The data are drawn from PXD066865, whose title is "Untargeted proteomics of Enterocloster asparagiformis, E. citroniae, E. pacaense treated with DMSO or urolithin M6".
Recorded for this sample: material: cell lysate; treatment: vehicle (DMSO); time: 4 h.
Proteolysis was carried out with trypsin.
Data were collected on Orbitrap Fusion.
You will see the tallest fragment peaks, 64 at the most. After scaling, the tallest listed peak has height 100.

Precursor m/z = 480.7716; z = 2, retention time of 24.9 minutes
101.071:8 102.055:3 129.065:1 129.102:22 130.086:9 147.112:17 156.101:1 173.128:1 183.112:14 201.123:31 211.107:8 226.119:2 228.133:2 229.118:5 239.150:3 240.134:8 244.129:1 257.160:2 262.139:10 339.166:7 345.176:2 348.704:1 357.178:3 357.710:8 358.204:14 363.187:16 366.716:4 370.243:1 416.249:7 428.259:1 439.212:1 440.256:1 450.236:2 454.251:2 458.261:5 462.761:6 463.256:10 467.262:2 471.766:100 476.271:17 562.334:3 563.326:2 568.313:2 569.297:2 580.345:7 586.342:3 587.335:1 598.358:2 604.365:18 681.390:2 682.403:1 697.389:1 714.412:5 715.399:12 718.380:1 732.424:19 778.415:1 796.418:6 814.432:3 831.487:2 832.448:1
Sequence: EVQKLTDK (prob. 0.99)
Modified residues: none; Precursor error: -0.1 ppm; Share of listed intensity explained: 84%; Precursor neutral mass: 959.529 Da; Residues the ladder does not order: none
Explained peaks: 147.112: y(1), 262.139: y(2), 363.187: y(3), 476.271: y(4), 604.365: y(5), 732.424: y(6), 366.716: y(6)^2, 831.487: y(7), 416.249: y(7)^2, 229.118: b(2), 357.178: b(3), 598.358: b(5), 814.432: b(7), 129.102: y(1)-H2O, 130.086: y(1)-NH3, 244.129: y(2)-H2O, 345.176: y(3)-H2O, 458.261: y(4)-H2O, 587.335: y(5)-NH3, 714.412: y(6)-H2O, 715.399: y(6)-NH3, 357.710: y(6)-H2O^2, 358.204: y(6)-NH3^2, 211.107: b(2)-H2O, 339.166: b(3)-H2O, 467.262: b(4)-H2O, 580.345: b(5)-H2O, 681.390: b(6)-H2O, 796.418: b(7)-H2O, 102.055: a(1), 201.123: a(2), 471.766: parent-H2O^2, 228.133: internal VQ, 257.160: internal QK, 370.243: internal QKL, 101.071: Q immonium